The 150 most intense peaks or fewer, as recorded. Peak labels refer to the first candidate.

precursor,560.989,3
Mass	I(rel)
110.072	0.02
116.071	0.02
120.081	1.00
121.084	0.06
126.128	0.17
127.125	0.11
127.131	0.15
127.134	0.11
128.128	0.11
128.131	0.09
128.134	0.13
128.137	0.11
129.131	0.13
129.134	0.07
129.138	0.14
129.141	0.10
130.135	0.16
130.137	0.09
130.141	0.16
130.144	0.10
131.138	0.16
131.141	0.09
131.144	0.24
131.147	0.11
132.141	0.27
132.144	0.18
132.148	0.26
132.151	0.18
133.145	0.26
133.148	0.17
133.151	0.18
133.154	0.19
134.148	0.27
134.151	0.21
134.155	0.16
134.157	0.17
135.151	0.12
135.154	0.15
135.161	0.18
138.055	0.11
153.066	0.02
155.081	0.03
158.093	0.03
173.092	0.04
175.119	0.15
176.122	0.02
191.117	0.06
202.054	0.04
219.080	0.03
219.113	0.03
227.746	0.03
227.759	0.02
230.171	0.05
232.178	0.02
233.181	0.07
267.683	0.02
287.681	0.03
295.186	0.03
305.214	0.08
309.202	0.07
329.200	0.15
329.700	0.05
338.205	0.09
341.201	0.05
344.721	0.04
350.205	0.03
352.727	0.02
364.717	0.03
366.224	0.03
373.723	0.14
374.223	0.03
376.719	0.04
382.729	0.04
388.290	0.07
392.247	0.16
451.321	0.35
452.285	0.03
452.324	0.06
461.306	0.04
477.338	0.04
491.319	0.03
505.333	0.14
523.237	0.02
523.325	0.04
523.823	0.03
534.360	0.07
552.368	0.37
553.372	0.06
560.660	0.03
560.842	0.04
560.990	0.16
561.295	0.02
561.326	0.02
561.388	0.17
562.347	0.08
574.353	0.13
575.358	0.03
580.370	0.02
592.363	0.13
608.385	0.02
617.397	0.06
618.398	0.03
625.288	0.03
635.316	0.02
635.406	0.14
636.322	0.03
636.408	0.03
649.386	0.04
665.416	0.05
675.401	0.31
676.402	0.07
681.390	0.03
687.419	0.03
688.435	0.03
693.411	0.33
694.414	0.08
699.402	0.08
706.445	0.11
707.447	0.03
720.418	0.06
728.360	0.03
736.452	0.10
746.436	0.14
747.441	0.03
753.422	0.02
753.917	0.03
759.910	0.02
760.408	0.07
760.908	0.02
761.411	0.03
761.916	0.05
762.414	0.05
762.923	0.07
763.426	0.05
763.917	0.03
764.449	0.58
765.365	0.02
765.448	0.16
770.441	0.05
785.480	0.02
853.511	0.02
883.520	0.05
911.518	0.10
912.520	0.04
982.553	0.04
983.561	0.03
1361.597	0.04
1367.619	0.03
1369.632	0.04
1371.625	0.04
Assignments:
451.321  y1
552.368  y2
699.402  y3
350.205  y3²⁺
770.441  y4
392.247  b1
505.333  b2
592.363  b3
693.411  b4
764.449  b5
911.518  b6
982.553  b7
534.360  y2-H2O
267.683  y2-H2O²⁺
635.406  y3-CH4SO
681.390  y3-H2O
341.201  y3-H2O²⁺
706.445  y4-CH4SO
376.719  y4-H2O²⁺
853.511  y5-CH4SO
574.353  b3-H2O
675.401  b4-H2O
746.436  b5-H2O
477.338  a2
665.416  a4
736.452  a5
883.520  a6
560.990  prec³⁺
155.081  int. TA-H2O
173.092  int. TA
191.117  int. AF-CO
219.080  int. AM[Oxidation]
219.113  int. AF
120.081  imm F
305.214  intact tag
126.128  reporter ion
127.125  reporter ion
127.131  reporter ion
127.134  reporter ion
128.128  reporter ion
128.131  reporter ion
128.134  reporter ion
128.137  reporter ion
129.131  reporter ion
129.134  reporter ion
129.138  reporter ion
129.141  reporter ion
130.135  reporter ion
130.137  reporter ion
130.141  reporter ion
130.144  reporter ion
131.138  reporter ion
131.141  reporter ion
131.144  reporter ion
131.147  reporter ion
132.141  reporter ion
132.144  reporter ion
132.148  reporter ion
132.151  reporter ion
133.145  reporter ion
133.148  reporter ion
133.151  reporter ion
133.154  reporter ion
134.148  reporter ion
134.151  reporter ion
134.155  reporter ion
134.157  reporter ion
135.151  reporter ion
135.154  reporter ion
135.161  reporter ion
121.084  imm F+i
452.324  y1+i
553.372  y2+i
561.326  prec³⁺+i
575.358  b3-H2O+i
636.408  y3-CH4SO+i
676.402  b4-H2O+i
694.414  b4+i
707.447  y4-CH4SO+i
747.441  b5-H2O+i
765.448  b5+i
912.520  b6+i
983.561  b7+i
Hits:
- [TMTpro]-SISTAFAM[Oxidation]TK[TMTpro] - 99%
Chemical formula: C62[13C]14H127N13[15N]4O22S | Matched intensity: 79% | Cleavages seen: 9 of 9 | Neutral mass: 1679.945 Da | Cleavage: one end was not made by the enzyme | Order not shown by the fragments: none

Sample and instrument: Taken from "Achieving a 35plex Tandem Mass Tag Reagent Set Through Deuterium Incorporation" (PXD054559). Source species: Homo sapiens. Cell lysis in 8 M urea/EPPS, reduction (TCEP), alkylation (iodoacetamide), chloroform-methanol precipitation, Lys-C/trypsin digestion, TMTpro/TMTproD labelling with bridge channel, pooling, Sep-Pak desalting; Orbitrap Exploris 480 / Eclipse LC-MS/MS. Sample conditions: material: cells. Cleaved with trypsin. Dissociation method: HCD.